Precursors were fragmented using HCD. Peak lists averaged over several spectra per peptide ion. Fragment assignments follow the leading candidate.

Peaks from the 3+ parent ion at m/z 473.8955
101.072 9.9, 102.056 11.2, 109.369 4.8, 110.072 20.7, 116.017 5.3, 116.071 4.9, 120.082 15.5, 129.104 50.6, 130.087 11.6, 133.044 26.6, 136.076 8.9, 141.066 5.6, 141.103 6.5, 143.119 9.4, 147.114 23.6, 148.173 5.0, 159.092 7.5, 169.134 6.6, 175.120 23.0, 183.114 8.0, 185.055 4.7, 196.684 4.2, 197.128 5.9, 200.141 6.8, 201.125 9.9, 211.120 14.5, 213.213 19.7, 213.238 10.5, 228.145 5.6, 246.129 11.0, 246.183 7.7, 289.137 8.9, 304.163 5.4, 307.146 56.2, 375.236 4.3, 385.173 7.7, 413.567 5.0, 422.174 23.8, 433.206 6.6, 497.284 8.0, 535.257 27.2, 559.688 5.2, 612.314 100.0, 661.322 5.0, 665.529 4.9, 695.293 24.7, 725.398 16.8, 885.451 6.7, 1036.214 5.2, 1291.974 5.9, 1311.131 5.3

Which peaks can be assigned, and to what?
[(129.104, "y_1-H2O"), (130.087, "y_1-NH3"), (133.044, "imm(C(cam))"), (147.114, "y_1"), (211.120, "b_2-NH3"), (228.145, "b_2"), (289.137, "y_2-H2O"), (307.146, "y_2"), (385.173, "int. PTAD"), (422.174, "y_3"), (497.284, "b_5"), (535.257, "y_4"), (612.314, "b_6"), (695.293, "y_5"), (725.398, "b_7")]

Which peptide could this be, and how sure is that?
ARPTADLC[Carbamidomethyl]IDC[Carbamidomethyl]K
Posterior probability: 99%
Lower-ranked matches: none

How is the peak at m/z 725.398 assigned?
Ion: b_7. m/z: 725.398. Corresponds to the first 7 residues (ARPTADL), charge 1+.